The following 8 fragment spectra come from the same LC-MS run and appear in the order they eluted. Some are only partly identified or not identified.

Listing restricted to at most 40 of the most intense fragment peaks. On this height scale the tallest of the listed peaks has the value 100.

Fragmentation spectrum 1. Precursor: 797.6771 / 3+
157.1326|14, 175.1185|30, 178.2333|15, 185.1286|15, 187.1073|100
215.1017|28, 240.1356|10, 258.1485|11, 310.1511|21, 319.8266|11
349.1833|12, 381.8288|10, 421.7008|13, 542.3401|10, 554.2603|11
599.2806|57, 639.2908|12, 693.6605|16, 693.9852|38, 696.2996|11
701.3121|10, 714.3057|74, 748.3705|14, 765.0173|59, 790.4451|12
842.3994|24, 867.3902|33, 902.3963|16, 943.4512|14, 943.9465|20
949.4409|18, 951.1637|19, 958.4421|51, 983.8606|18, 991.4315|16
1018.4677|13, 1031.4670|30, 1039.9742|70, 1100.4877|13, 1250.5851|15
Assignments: 187.1073 a2+; 714.3057 y6+; 1039.9742 y18-H3PO4++; 765.0173 parent-H3PO4+++; 599.2806 y5+; 958.4421 y17-H3PO4++; 867.3902 y15++; 175.1185 y1+; 215.1017 b2+; 842.3994 y7+; 1250.5851 y11+; 943.4512 y8+; 421.7008 y7++; 1100.4877 b10-H3PO4+; 349.1833 y3+; 696.2996 y6-H2O+
Top candidate: DVYLS[+79.9663]PRDDGYSTKDSYSSR
Est. probability: 99%
Precursor mass error: +1.3 ppm; Explained intensity: 61%; Stretches of unproven order: D1-V2, Y3-S5, P6-D9, G10-S12, S16-Y17

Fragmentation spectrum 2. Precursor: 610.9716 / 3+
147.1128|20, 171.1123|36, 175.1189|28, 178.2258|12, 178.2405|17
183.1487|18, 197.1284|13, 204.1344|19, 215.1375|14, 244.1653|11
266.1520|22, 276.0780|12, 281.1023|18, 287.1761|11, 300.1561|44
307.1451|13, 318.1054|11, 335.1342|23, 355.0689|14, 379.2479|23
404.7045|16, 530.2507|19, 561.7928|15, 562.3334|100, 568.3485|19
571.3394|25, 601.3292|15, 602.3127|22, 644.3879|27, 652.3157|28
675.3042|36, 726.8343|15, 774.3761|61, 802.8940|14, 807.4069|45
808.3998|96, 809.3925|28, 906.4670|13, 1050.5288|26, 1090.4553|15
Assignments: 774.3761 y14-H2O++; 652.3157 y5+; 644.3879 b6+; 379.2479 b3+; 266.1520 internal PPA; 147.1128 y1+; 1090.4553 y9+; 726.8343 y13++; 307.1451 y2+; 287.1761 b5++
Top candidate: KHIPPAPLASS[+79.9663]PTFC[+57.0215]K
Est. probability: 60%
Not ruled out: KHIPPAPLAS[+79.9663]SPTFC[+57.0215]K (25%)
Protein match: Voltage-gated potassium channel KCNC2 (Kcnc2, Q14B80)

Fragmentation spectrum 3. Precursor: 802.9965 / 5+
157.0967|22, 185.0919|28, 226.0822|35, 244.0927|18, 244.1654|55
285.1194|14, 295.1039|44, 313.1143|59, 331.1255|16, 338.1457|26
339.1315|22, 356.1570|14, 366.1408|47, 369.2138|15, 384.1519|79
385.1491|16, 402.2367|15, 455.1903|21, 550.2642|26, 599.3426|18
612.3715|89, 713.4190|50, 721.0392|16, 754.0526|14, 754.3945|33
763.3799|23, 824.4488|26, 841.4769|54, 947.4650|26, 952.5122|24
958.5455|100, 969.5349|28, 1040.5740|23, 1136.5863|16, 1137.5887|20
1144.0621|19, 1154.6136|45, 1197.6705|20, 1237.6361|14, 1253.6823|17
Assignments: 612.3715 y6+; 384.1519 b4-H2O+; 313.1143 b3-H2O+; 244.1654 y2+; 841.4769 y8+; 713.4190 y7+; 1154.6136 y11+; 226.0822 b2-H2O+; 185.0919 internal PS; 969.5349 y9+; 824.4488 y8-NH3+; 952.5122 y9-NH3+; 1040.5740 y10+; 157.0967 internal PS-CO; 455.1903 b5-H2O+; 1137.5887 y11-NH3+; 244.0927 b2+; 1253.6823 y12+; 331.1255 b3+; 369.2138 internal TPLG; 402.2367 y4+
Top candidate: ENSAAPSPGRPQSAS[+79.9663]PAKEEQKSETLVNAQQTPLGTPK
Est. probability: 35%
Not ruled out: ENSAAPS[+79.9663]PGRPQSASPAKEEQKSETLVNAQQTPLGTPK (30%); ENSAAPSPGRPQS[+79.9663]ASPAKEEQKSETLVNAQQTPLGTPK (10%); ENSAAPSPGRPQSASPAKEEQKS[+79.9663]ETLVNAQQTPLGTPK (5%); something else (20%)
Protein match: Paralemmin-1 (Palm, Q9Z0P4)

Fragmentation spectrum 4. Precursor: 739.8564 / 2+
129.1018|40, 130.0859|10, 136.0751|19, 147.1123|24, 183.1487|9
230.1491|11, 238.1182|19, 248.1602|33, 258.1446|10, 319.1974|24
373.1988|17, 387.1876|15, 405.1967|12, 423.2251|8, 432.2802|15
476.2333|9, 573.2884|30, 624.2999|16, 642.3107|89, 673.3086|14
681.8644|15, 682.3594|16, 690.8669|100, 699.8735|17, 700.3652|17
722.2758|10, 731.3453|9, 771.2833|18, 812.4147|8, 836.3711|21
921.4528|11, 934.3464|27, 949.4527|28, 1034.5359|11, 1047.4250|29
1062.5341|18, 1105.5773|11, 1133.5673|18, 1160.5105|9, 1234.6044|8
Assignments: 690.8669 parent-H3PO4++; 129.1018 y1-H2O+; 248.1602 y2+; 1047.4250 b8+; 949.4527 b8-H3PO4+; 934.3464 b7+; 319.1974 y3+; 147.1123 y1+; 836.3711 b7-H3PO4+; 136.0751 Imm-Y; 771.2833 b6+; 1062.5341 b9-H3PO4+; 1133.5673 b10-H3PO4+; 373.1988 b3-H3PO4+; 432.2802 y4+; 673.3086 b6-H3PO4+; 230.1491 y2-H2O+; 130.0859 y1-NH3+; 731.3453 parent-NH3++; 1160.5105 b9+
Top candidate: RFS[+79.9663]GNEYILATK
Est. probability: 99%
Precursor mass error: +1.1 ppm; Explained intensity: 59%; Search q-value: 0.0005; Protein match: High affinity cAMP-specific and IBMX-insensitive 3',5'-cyclic phosphodiesterase 8A (Pde8a, O88502); Stretches of unproven order: R1-E6

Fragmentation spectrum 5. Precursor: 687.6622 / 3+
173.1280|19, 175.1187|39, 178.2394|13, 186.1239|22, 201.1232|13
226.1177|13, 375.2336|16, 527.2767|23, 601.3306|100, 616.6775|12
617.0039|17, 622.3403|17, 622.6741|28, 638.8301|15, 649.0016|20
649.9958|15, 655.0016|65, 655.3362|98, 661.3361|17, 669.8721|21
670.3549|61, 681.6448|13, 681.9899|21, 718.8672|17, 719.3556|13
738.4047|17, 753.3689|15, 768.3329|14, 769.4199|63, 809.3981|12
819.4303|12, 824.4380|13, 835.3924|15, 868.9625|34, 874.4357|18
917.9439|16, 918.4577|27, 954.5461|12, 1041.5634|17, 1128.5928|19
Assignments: 601.3306 y5+; 655.3362 parent-H3PO4+++ isotope; 655.0016 parent-H3PO4+++; 769.4199 y7-H3PO4+; 670.3549 y6-H3PO4+; 175.1187 y1+; 527.2767 b5-H3PO4+; 186.1239 internal GK; 681.9899 parent-NH3+++; 669.8721 y13-H3PO4++; 1128.5928 y11-H3PO4+; 173.1280 internal SL-CO; 874.4357 y16-H3PO4++; 718.8672 y13++; 1041.5634 y10-H3PO4+; 661.3361 y12-H2O++; 375.2336 y3+; 917.9439 y17-H3PO4++; 753.3689 y14-H3PO4++; 835.3924 b7+; 768.3329 y6+; 201.1232 internal SL; 681.6448 parent-H2O+++; 824.4380 b8-H3PO4+; 954.5461 y9-H3PO4+
Top candidate: KSLES[+79.9663]PLSSGKVS[+79.9663]PESIR
Est. probability: 99%
Precursor mass error: +2.7 ppm; Explained intensity: 74%; Protein match: Protein turtle homolog B (Igsf9b, E9PZ19); Stretches of unproven order: K1-S5, P6-L7, S8-V12, P14-E15, S16-I17

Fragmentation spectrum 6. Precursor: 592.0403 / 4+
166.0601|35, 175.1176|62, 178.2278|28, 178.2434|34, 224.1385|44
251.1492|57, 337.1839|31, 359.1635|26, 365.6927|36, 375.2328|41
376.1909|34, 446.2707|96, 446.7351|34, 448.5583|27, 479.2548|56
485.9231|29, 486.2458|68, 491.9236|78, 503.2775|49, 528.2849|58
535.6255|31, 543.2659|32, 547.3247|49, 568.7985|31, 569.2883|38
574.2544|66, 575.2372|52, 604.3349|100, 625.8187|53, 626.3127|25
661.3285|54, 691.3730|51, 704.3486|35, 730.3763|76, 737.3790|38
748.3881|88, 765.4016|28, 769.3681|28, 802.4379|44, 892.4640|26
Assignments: 604.3349 y6+; 446.2707 y4+; 748.3881 y8+; 730.3763 y8-H2O+; 175.1176 y1+; 251.1492 b2+; 479.2548 b4+; 625.8187 b10++; 691.3730 y7+; 547.3247 y5+; 503.2775 b8++; 375.2328 y3+; 365.6927 y8-H2O++; 446.7351 b7++; 568.7985 b9++; 337.1839 y7-H2O++; 892.4640 b7+
Top candidate: IHDLREQLMNSS[+79.9663]LGSGTASLR
Est. probability: 55%
Not ruled out: IHDLREQLMNS[+79.9663]SLGSGTASLR (30%); IHDLREQLMNSSLGS[+79.9663]GTASLR (15%)
Protein match: Disks large homolog 4 (Dlg4, Q62108)

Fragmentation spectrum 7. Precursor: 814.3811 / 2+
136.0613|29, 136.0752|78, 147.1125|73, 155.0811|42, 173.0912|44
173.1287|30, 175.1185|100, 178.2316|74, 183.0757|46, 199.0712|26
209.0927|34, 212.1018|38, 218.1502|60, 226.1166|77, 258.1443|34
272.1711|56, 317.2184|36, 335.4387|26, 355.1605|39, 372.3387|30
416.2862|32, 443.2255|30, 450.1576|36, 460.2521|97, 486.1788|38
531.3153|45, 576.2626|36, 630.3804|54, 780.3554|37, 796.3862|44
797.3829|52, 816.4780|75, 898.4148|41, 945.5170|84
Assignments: 945.5170 y9+; 816.4780 y8+; 147.1125 y1+; 218.1502 y2+; 630.3804 y6+; 183.0757 b2-H2O+; 531.3153 y5+; 173.0912 a2+; 486.1788 b5-H3PO4+; 317.2184 y3+; 416.2862 y4+
Top candidate: EADT[+79.9663]SVESVVDVVAK
Est. probability: 60%
Not ruled out: EADTS[+79.9663]VESVVDVVAK (40%)
Protein match: Transmembrane protein 200C (Tmem200c, J3QK46)

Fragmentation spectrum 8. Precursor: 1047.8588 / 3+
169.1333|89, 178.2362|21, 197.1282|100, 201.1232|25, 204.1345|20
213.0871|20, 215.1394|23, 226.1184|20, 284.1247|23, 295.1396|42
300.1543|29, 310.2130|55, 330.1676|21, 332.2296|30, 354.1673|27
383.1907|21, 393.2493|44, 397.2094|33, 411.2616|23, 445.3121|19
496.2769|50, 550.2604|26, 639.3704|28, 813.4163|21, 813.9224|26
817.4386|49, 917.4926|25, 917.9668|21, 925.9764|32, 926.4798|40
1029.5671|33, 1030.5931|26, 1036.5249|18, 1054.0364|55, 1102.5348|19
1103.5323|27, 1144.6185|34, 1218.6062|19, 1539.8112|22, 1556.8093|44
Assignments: 310.2130 internal LPV; 496.2769 b5+; 817.4386 y7+; 1556.8093 y14+; 926.4798 y17-H3PO4++ isotope; 1144.6185 y10+; 397.2094 b4+; 925.9764 y17-H3PO4++; 332.2296 y3+; 300.1543 b3+; 639.3704 internal PVITID; 813.9224 y15-H3PO4++ isotope; 411.2616 internal PVIT; 284.1247 internal DPA; 1539.8112 y14-NH3+; 813.4163 y15-H3PO4++; 330.1676 internal TID; 204.1345 y2+; 445.3121 y4+; 1102.5348 y20++
Top candidate: ADLPVITIDPASPQS[+79.9663]PESVDLVNEELKGK
Est. probability: 90%
Precursor mass error: +0.5 ppm; Explained intensity: 47%; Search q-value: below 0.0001; Protein match: Sodium/hydrogen exchanger 1 (Slc9a1, Q61165); Stretches of unproven order: A1-L3, I6-D9, P10-S15, P16-V19, D20-V22, N23-E25, G28-K29

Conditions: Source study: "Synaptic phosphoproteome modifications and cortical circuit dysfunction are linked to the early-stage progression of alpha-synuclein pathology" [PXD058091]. The material is from Mus musculus. Cortex homogenized in ammonium bicarbonate with inhibitors, acetone precipitated, reduced/alkylated (iodoethanol), barocycler trypsin digestion, C18 desalting, PolyMAC phosphopeptide enrichment; nanoLC C18 160-min gradient, Orbitrap Fusion Lumos DDA HCD. Conditions of this sample: strain: C57; material: sensorimotor cortex homogenate; treatment: alpha-synuclein preformed fibrils; time: 3 months post-injection; extract: phosphopeptide enrichment (PolyMAC). Cleavage enzyme: trypsin. The spectra come from Orbitrap Fusion Lumos, and fragmentation was by HCD.